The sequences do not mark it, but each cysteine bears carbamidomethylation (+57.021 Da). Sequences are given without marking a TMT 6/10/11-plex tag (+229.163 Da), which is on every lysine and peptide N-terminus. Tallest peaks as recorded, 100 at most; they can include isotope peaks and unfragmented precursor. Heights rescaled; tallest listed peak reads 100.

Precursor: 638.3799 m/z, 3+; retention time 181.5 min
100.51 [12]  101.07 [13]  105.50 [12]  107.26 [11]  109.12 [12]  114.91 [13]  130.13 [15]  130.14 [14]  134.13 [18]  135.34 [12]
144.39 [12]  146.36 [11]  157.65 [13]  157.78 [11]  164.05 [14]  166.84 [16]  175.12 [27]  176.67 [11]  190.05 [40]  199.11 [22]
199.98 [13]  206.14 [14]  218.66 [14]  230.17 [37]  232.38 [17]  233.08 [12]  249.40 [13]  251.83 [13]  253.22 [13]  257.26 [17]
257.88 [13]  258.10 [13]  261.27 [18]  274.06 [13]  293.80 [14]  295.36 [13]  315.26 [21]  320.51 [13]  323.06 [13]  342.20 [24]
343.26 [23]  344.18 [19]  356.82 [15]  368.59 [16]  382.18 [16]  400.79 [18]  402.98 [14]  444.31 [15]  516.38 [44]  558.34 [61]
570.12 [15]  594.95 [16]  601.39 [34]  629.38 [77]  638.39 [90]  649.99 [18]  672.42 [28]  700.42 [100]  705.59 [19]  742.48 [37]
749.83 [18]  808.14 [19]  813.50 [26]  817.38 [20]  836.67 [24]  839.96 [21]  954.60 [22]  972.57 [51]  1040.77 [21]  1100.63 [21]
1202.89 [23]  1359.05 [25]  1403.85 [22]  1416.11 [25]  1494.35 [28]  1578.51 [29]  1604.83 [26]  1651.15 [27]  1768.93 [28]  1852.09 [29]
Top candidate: ITNAALQTELVEILR
Confidence: firm
PTMs: only the fixed ones; Calculated mass: 1912.1196 Da; Intensity explained: 36%; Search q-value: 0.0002; Observed mass: 1912.118 Da
Fragment annotation: 175.12 y1, 742.48 y6, 972.57 y8, 1100.63 y9, 343.26 b1, 444.31 b2, 558.34 b3, 629.38 b4, 700.42 b5, 813.50 b6, 315.26 a1, 601.39 a4, 672.42 a5, 342.20 ELV internal, 344.18 TEL internal, 101.07 Q immonium, 230.17 tag ion, 130.13 reporter, 130.14 reporter

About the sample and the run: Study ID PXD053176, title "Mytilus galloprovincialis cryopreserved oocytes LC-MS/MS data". The sample was sourced from Mytilus galloprovincialis. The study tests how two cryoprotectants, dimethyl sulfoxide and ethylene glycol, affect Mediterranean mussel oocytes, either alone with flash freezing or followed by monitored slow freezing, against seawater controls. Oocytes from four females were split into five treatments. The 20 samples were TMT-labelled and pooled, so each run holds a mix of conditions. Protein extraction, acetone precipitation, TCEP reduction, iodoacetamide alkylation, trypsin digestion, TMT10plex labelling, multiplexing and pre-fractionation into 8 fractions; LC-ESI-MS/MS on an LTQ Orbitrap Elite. Sample conditions: material: oocytes; multiplexed conditions: seawater control, DMSO 1.5 M, ethylene glycol 1.5 M, each cryoprotectant with flash freezing or monitored slow freezing; fraction: 5. The digestion used trypsin. For these measurements the instrument was LTQ Orbitrap Elite.